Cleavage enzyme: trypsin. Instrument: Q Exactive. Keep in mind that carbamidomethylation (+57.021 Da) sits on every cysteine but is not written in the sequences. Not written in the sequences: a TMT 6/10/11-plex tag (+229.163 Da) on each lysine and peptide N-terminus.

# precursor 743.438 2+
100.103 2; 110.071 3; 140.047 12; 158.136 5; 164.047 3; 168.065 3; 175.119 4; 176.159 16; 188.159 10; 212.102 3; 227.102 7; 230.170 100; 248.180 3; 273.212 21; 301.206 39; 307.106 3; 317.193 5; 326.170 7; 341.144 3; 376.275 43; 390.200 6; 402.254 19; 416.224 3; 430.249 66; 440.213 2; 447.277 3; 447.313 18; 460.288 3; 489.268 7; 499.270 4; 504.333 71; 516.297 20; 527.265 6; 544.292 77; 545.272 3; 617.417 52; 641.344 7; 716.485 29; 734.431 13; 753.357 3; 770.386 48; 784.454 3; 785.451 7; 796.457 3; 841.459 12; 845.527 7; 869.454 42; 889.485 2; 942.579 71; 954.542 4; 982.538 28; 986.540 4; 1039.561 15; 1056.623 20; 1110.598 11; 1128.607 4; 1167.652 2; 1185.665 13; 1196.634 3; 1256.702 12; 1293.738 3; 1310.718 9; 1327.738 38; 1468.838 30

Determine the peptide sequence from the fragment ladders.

Precursor m/z 743.438 at 2+ works out to 1484.861 Da neutral mass.

Start at 19.018 (water plus a proton) and follow the y series from the C-terminus:
y1 376.275: +357.257 = K(+229.16)
y2 447.313: +71.038 = A
y3 504.333: +57.020 = G
y4 617.417: +113.084 = L/I
y5 716.485: +99.068 = V
y6 845.527: +129.042 = E
y7 942.579: +97.052 = P
y8 1056.623: +114.044 = N
y9 1185.665: +129.042 = E
Going from the last y ion to the whole peptide (MH+): 300.20 = A with the terminal +229.16

Beginning at a proton (1.007), read the b ions from the N-terminus:
b1 301.206: +300.199 = A with the terminal +229.16
b2 430.249: +129.043 = E
b3 544.292: +114.043 = N
b4 641.344: +97.052 = P
b5 770.386: +129.042 = E
b6 869.454: +99.068 = V
b7 982.538: +113.084 = L/I
b8 1039.561: +57.023 = G
b9 1110.598: +71.037 = A
Whole peptide (MH+, less water) minus the last b ion: 357.26 = K(+229.16)

Peptide match AENPEVLGAK; calc. mass 1484.860 Da. Telling L from I takes more than these masses.

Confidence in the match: firm
Peak assignments: int NP = 212.102, int PE = 227.102, cleaved tag = 230.170, a1+ = 273.212, b1+ = 301.206, int PEV = 326.170, int ENP = 341.144, y1+ = 376.275, a2+ = 402.254, b2+ = 430.249, int NPEV = 440.213, y2+ = 447.313, y3+ = 504.333, a3+ = 516.297, b3-NH3+ = 527.265, b3+ = 544.292, y4+ = 617.417, b4+ = 641.344, y5+ = 716.485, precursor-H2O++ = 734.431, b5-NH3+ = 753.357, b5+ = 770.386, a6+ = 841.459, y6+ = 845.527, b6+ = 869.454, y7+ = 942.579, a7+ = 954.542, b7+ = 982.538, b8+ = 1039.561, y8+ = 1056.623, b9+ = 1110.598, y9-H2O+ = 1167.652, y9+ = 1185.665